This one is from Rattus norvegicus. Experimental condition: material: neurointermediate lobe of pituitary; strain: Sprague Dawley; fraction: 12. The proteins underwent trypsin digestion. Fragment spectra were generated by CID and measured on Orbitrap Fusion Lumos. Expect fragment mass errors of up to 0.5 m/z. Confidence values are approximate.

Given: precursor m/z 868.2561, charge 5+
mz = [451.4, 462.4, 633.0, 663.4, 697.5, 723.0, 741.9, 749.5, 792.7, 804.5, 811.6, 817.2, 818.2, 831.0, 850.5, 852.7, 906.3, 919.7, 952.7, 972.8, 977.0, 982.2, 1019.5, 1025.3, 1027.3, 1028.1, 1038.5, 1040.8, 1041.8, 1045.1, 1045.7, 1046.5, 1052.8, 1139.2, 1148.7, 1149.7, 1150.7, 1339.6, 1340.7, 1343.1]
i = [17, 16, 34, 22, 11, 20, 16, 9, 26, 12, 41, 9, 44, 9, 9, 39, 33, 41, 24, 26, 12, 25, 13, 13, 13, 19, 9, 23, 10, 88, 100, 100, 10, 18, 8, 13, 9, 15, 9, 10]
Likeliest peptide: [+304.2071]-EGK[+304.2071]PEDEVEPEDEEK[+304.2071]SDEEEK[+304.2071]PDK[+304.2071] (very high)
Modified residues: a TMTpro tag on the N-terminus, a TMTpro tag on K3, a TMTpro tag on K15, a TMTpro tag on K21 and a TMTpro tag on K24
Elemental formula: C155[13C]35H303N33[15N]10O69
Theoretical neutral mass: 4336.2400 Da
Mass error: +0.9 ppm
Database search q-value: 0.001
Source protein: Transcription elongation factor A like 3 (Tceal6, M0RBL8)
Measured neutral mass: 4336.244 Da
Stretches of unproven order: E1-K3, P4-E5, V8-E9, P10-E11, E14-D17, E18-K21, P22-D23
Fragment assignments:
1046.5 b13++
811.6 b9++
633.0 b6++
906.3 y15+++
792.7 y12+++
982.2 b12++
952.7 b17+++
663.4 y3+
1139.2 y21+++
451.4 y1+
462.4 b3++
741.9 y7++
1149.7 b5+
1025.3 y18+++
697.5 b7++
1150.7 b5+ isotope
831.0 y13+++